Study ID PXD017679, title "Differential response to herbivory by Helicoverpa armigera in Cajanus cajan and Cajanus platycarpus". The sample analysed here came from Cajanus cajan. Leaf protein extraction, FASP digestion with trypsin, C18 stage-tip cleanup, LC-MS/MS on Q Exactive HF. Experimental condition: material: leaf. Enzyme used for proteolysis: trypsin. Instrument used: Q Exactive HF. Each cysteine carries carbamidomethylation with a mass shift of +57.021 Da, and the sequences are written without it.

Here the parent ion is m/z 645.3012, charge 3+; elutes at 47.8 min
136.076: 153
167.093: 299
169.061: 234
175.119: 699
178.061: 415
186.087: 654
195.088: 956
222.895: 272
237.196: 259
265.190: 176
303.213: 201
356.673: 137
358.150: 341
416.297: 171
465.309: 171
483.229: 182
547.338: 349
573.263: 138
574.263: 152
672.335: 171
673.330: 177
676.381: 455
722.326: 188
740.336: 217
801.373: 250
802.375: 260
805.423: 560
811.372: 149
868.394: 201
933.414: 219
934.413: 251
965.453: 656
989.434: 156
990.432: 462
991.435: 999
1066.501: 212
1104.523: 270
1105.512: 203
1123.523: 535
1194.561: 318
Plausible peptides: {"GHYLN[-17.0265]ATAGTCEEMIKR": 0.70}
Neutral mass: 1932.882 Da
Ion assignments:
* 195.088 = b2
* 175.119 = y1
* 965.453 = y7
* 805.423 = y6
* 1123.523 = y9
* 676.381 = y5
* 547.338 = y4
* 358.150 = b3
* 1194.561 = y10
* 167.093 = a2
* 169.061 = int(N[-17.0265]A)
* 740.336 = b7
* 1066.501 = y8
* 1105.512 = y9-18
* 868.394 = b9
* 303.213 = y2
* 722.326 = b7-18
* 483.229 = y7^2+
* 416.297 = y3
* 136.076 = Imm-Y
* 811.372 = b8